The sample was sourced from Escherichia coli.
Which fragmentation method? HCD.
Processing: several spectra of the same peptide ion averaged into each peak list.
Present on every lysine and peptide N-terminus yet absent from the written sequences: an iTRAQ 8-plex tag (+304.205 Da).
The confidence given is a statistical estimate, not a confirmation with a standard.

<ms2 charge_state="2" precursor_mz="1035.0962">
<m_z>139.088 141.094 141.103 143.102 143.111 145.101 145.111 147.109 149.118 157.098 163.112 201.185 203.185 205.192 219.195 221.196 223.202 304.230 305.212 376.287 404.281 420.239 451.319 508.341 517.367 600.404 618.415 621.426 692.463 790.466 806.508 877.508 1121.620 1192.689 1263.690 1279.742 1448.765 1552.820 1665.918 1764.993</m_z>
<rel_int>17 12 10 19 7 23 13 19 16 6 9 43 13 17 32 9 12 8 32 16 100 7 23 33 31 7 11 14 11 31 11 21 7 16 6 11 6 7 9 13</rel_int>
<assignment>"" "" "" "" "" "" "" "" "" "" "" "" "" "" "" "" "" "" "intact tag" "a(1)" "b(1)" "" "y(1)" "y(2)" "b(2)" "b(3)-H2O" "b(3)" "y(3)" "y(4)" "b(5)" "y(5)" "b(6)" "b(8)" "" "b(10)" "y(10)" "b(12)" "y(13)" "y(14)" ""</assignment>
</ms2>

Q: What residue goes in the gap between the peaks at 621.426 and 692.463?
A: Observed difference: 71.037. Matching residue: alanine (A). Residue mass: 71.037.

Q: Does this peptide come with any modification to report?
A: No, nothing to report.

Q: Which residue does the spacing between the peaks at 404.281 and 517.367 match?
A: A gap of 113.086 fits leucine or isoleucine (L/I), residue mass 113.084.

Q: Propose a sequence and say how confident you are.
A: VLTGDSPFAANALGK
Match confidence: firm
Next best: -

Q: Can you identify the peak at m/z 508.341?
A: The ion observed at m/z 508.341 is y(2). It represents the last 2 residues (GK), charge 1+.

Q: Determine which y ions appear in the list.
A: y1, y2, y3, y4, y5, y10, y13 and y14.

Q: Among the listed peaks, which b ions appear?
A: b1, b2, b3, b5, b6, b8, b10 and b12.